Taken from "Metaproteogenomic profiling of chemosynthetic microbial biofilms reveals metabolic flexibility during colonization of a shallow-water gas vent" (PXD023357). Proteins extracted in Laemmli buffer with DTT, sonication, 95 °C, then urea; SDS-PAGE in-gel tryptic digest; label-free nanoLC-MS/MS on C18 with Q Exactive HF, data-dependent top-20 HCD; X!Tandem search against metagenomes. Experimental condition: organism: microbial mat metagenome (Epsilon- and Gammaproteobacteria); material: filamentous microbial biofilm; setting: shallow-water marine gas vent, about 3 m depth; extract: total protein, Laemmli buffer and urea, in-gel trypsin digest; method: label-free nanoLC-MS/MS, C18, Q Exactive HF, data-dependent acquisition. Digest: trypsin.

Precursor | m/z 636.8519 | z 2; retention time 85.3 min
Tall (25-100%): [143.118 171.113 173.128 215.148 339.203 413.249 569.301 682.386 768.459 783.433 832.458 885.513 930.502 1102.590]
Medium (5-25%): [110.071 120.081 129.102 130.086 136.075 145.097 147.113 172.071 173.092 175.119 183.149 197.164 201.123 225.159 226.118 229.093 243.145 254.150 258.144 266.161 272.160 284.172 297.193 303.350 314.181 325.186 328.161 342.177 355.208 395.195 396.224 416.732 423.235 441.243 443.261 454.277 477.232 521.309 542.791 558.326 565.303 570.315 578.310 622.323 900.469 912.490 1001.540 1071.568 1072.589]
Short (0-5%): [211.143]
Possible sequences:
- GLGGGVPIGAVM[Oxidation]TK, probability 99%
Mods: oxidation on M12
Precursor error: -1.2 ppm
Share of listed intensity explained: 43%
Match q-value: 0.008
Observed mass: 1271.689 Da
Interpreted peaks: {"y1-H2O": 129.102, "y1-NH3": 130.086, "a2": 143.118, "y1": 147.113, "b2": 171.113, "internal-GGG": 172.071, "internal-GVP": 254.150, "a5": 314.181, "internal-PIGA": 339.203, "b5": 342.177, "y3": 395.195, "a6": 413.249, "y8²⁺": 416.732, "b6-H2O": 423.235, "b6": 441.243, "y4-NH3": 477.232, "y12-H2O²⁺": 542.791, "y6-CH4SO": 558.326, "y5": 565.303, "y6": 622.323, "y8-CH4SO": 768.459, "y8": 832.458, "y12": 1102.590}